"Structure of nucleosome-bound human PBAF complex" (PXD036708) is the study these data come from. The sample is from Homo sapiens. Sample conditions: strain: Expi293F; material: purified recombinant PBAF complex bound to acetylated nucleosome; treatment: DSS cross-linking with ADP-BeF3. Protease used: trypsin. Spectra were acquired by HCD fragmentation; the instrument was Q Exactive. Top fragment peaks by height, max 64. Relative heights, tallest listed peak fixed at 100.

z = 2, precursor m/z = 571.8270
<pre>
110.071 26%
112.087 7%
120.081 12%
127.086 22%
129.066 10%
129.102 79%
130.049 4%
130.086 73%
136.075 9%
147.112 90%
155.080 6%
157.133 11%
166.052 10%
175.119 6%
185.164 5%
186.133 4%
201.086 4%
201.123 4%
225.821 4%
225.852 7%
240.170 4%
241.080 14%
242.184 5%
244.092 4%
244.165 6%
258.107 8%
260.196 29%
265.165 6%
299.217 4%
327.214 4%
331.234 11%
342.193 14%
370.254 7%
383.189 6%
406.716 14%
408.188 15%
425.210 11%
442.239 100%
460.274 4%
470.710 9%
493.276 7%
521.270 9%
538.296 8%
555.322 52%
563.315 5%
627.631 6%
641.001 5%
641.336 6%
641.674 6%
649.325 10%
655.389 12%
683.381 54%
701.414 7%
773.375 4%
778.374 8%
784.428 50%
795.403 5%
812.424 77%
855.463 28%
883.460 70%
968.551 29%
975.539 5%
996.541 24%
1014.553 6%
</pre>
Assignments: y1 +K (147.112), y2 +L (260.196), y3 +A (331.234), y4 +E (460.274), y6 +IQ (701.414), b2 +(+57.02)-RL (327.214), b3 +D (442.239), b4 +I (555.322), b5 +Q (683.381), b5++ (342.193), b6 +E (812.424), b6++ (406.716), b7 +A (883.460), b8 +L (996.541), y1-H2O (129.102), y1-NH3 (130.086), y2-H2O (242.184), b3-NH3 (425.210), b4-NH3 (538.296), b6-NH3 (795.403), a1 (186.133), a2 (299.217), a5 (655.389), a6 (784.428), a7 (855.463), a8 (968.551), p-NH3++ (563.315), internal EA (201.086), internal QE (258.107), Imm-R-NH3 (112.087)
First choice: (+57.02)-RLDIQEALK (more likely than not)